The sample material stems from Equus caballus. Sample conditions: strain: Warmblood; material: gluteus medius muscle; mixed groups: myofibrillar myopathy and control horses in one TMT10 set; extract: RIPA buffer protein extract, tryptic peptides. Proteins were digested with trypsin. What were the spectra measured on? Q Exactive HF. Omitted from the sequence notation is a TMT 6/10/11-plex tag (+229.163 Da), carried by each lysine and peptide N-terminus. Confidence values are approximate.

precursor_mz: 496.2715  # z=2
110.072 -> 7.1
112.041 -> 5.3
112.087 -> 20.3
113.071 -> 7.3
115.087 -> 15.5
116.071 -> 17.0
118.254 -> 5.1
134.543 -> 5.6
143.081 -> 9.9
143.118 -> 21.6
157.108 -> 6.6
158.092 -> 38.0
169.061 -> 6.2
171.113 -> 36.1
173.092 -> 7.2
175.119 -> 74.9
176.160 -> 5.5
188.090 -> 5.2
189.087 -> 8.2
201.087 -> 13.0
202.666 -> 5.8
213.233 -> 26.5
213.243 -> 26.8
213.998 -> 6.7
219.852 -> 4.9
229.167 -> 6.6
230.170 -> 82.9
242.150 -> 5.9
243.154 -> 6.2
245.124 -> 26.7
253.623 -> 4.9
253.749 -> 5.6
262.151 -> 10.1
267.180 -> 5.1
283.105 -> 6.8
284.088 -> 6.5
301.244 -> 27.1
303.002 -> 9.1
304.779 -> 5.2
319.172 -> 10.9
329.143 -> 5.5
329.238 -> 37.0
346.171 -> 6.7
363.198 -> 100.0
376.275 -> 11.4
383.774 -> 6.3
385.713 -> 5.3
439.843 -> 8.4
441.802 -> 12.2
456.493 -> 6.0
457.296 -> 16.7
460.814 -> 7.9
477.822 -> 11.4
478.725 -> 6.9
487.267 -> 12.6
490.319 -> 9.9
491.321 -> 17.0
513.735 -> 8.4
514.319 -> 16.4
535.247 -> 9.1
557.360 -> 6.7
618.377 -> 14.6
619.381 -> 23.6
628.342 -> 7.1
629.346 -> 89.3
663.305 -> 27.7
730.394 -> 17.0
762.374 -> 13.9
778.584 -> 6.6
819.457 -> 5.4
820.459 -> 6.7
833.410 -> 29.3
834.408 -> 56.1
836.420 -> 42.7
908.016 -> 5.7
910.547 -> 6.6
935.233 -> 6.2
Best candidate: VQGDTSR [very high, 99%]
PTMs: only the fixed ones
Formula: C37[13C]4H71N12[15N]O15
Monoisotopic mass: 990.5297 Da
Precursor mass error: -1.3 ppm
Cleavages seen: 6 of 6
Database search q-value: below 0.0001
Species: Equus caballus
Residues the ladder does not order: none
Ion assignments:
363.198 y3
629.346 b4
230.170 whole tag
175.119 y1
158.092 y1-NH3
329.238 b1
663.305 y6
301.244 a1
245.124 y2-NH3
112.087 Imm-R-NH3
730.394 b5
457.296 b2
514.319 b3
487.267 precursor-H2O++
262.151 y2
535.247 y5
346.171 y3-NH3
157.108 y1-H2O